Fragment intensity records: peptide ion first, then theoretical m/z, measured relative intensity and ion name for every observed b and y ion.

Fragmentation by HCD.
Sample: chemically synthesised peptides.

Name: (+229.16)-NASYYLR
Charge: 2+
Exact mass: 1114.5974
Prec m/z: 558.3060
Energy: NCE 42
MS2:
(175.119 100%) [y1]; (288.203 8%) [y2]; (344.213 21%) [b1]; (415.250 17%) [b2]; (451.266 3%) [y3]
(502.282 42%) [b3]; (614.330 3%) [y4]; (665.346 33%) [b4]; (701.362 3%) [y5]; (772.399 5%) [y6]
(828.409 11%) [b5]

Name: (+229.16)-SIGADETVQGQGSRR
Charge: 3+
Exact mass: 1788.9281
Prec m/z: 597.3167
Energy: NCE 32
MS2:
(175.119 35%) [y1]; (317.202 12%) [b1]; (330.680 6%) [y6 2+]; (394.710 12%) [y7 2+]; (430.286 12%) [b2]
(444.244 12%) [y8 2+]; (487.308 6%) [b3]; (494.768 35%) [y9 2+]; (558.345 18%) [b4]; (559.289 100%) [y10 2+]
(616.803 6%) [y11 2+]; (660.354 18%) [y6]; (673.372 88%) [b5]; (680.832 12%) [y13 2+]; (737.374 12%) [y14 2+]
(788.412 12%) [y7]; (802.414 47%) [b6]; (808.416 35%) [b14 2+]; (903.462 35%) [b7]; (1002.531 18%) [b8]

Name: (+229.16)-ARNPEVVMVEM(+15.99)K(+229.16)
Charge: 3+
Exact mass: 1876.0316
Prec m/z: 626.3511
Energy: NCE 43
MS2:
(229.158 16%) [b2 2+]; (286.179 15%) [b3 2+]; (301.207 3%) [b1]; (334.706 3%) [b4 2+]; (376.276 34%) [y1]
(399.227 100%) [b5 2+]; (448.761 55%) [b6 2+]; (457.308 5%) [b2]; (498.295 56%) [b7 2+]; (523.311 3%) [y2]
(563.816 32%) [b8 2+]; (571.351 7%) [b3]; (613.350 9%) [b9 2+]; (652.354 4%) [y3]; (677.871 7%) [b10 2+]
(751.422 2%) [y4]; (797.447 23%) [b5]; (896.515 12%) [b6]; (995.584 9%) [b7]; (1126.624 5%) [b8]
(1225.693 1%) [b9]

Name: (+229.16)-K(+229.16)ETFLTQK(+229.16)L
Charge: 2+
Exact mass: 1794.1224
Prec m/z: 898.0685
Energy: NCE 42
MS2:
(482.797 11%) [b4 2+]; (489.360 69%) [y2]; (587.428 100%) [b1]; (617.418 35%) [y3]; (716.471 71%) [b2]
(718.466 61%) [y4]; (817.518 51%) [b3]; (831.550 24%) [y5]; (964.587 77%) [b4]; (978.619 26%) [y6]
(1077.671 65%) [b5]; (1079.666 12%) [y7]; (1178.719 27%) [b6]; (1208.709 21%) [y8]; (1306.777 31%) [b7]

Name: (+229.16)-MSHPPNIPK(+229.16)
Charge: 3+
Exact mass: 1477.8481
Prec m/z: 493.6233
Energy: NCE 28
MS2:
(237.168 4%) [y2 2+]; (293.154 6%) [b3 2+]; (341.681 3%) [b4 2+]; (361.211 1%) [b1]; (376.276 5%) [y1]
(399.258 7%) [y5 2+]; (447.229 21%) [b6 2+]; (447.784 100%) [y6 2+]; (473.328 64%) [y2]; (503.771 25%) [b7 2+]
(585.302 60%) [b3]; (586.413 4%) [y3]; (700.456 4%) [y4]; (797.508 9%) [y5]

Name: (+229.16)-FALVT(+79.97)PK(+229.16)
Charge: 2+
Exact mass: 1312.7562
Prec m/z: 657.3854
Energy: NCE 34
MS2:
(376.276 11%) [y1]; (377.239 14%) [b1]; (448.276 19%) [b2]; (473.328 100%) [y2]; (561.360 24%) [b3]
(660.428 12%) [b4]; (753.411 1%) [y4]; (866.495 2%) [y5]; (938.495 1%) [b6]

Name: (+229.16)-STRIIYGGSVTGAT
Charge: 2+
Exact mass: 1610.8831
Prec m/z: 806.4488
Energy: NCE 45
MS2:
(120.066 100%) [y1]; (191.103 35%) [y2]; (248.124 6%) [y3]; (317.202 29%) [b1]; (418.250 24%) [b2]
(510.806 29%) [b7 2+]; (539.316 69%) [b8 2+]; (574.351 55%) [b3]; (582.832 100%) [b9 2+]; (632.367 18%) [b10 2+]
(682.890 10%) [b11 2+]; (687.435 14%) [b4]; (711.401 6%) [b12 2+]; (800.519 14%) [b5]; (963.582 8%) [b6]
(1020.604 10%) [b7]; (1077.625 20%) [b8]; (1164.657 39%) [b9]

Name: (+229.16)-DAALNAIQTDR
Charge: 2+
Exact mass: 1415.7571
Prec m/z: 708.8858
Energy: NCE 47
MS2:
(175.119 100%) [y1]; (290.146 8%) [y2]; (345.197 60%) [b1]; (391.194 5%) [y3]; (416.234 37%) [b2]
(487.271 57%) [b3]; (519.252 3%) [y4]; (600.355 27%) [b4]; (632.336 2%) [y5]; (703.373 2%) [y6]
(714.398 33%) [b5]; (785.435 12%) [b6]; (817.416 2%) [y7]; (930.500 1%) [y8]; (1001.537 1%) [y9]
(1072.575 4%) [y10]